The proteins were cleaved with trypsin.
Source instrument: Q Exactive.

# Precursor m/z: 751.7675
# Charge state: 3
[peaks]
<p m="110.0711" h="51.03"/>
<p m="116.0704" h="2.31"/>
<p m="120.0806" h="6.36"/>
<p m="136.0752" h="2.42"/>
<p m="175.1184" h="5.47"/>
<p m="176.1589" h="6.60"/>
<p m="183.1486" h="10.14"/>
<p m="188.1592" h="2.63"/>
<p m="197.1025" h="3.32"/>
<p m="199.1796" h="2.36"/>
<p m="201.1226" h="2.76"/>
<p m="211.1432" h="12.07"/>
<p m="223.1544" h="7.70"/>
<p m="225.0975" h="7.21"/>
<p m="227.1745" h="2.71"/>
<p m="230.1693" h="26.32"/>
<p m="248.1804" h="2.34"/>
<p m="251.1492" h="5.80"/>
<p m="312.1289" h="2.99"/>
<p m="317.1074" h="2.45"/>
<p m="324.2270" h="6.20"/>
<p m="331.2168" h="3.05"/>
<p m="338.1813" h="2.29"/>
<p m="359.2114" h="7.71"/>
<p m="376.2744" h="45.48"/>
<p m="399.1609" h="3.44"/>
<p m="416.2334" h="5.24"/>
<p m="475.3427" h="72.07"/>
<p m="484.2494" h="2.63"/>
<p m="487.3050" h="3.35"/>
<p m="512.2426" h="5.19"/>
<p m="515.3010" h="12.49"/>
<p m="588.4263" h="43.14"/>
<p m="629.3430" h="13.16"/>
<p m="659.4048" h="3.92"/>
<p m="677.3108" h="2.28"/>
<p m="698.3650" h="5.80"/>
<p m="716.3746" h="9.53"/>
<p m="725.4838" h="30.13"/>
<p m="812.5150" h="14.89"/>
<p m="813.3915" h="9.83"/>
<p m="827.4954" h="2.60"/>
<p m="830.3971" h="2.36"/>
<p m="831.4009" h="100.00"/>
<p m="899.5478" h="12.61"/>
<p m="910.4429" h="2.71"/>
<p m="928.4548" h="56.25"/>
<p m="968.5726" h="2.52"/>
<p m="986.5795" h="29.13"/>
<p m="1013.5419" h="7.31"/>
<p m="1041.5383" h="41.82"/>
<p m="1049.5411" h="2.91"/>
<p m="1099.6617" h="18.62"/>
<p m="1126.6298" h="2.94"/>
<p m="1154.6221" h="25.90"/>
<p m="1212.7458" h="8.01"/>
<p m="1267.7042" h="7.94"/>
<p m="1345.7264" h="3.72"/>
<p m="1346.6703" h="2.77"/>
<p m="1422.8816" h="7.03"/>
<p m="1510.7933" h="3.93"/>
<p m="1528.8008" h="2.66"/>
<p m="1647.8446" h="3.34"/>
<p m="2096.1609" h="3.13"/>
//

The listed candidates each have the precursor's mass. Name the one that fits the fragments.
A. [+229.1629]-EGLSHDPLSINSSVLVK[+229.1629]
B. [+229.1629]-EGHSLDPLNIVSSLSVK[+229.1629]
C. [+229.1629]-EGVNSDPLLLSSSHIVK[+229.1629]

(C)
Matched b and y fragment ions: 5 for A, 4 for B and 21 for C.

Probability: 99%
Annotated peaks: 831.4009 (b(6)); 475.3427 (y(2)); 928.4548 (b(7)); 110.0711 (immonium H); 376.2744 (y(1)); 588.4263 (y(3)); 1041.5383 (b(8)); 725.4838 (y(4)); 986.5795 (y(7)); 230.1693 (tag ion); 1154.6221 (b(9)); 1099.6617 (y(8)); 812.5150 (y(5)); 629.3430 (b(4)); 899.5478 (y(6)); 515.3010 (b(3)); 211.1432 (int(PL)); 183.1486 (int(PL-CO)); 813.3915 (b(6)-H2O); 716.3746 (b(5)); 1212.7458 (y(9)); 1267.7042 (b(10)); 359.2114 (b(1)); 223.1544 (int(HI-CO)); 1013.5419 (a(8)); 225.0975 (int(SH)); 1422.8816 (y(11)); 324.2270 (int(PLL)); 251.1492 (int(HI)); 698.3650 (b(5)-H2O); 416.2334 (b(2)); 1510.7933 (b(13)-H2O); 399.1609 (int(SSSH)); 487.3050 (a(3)); 1647.8446 (b(14)-H2O); 197.1025 (int(SH-CO)); 331.2168 (a(1)); 312.1289 (int(SSH)); 1126.6298 (a(9)); 201.1226 (int(LS)); 910.4429 (b(7)-H2O); 227.1745 (int(LL)); 1528.8008 (b(13)); 968.5726 (y(7)-H2O); 317.1074 (int(NSD)); 199.1796 (int(LL-CO)); 338.1813 (int(SHI))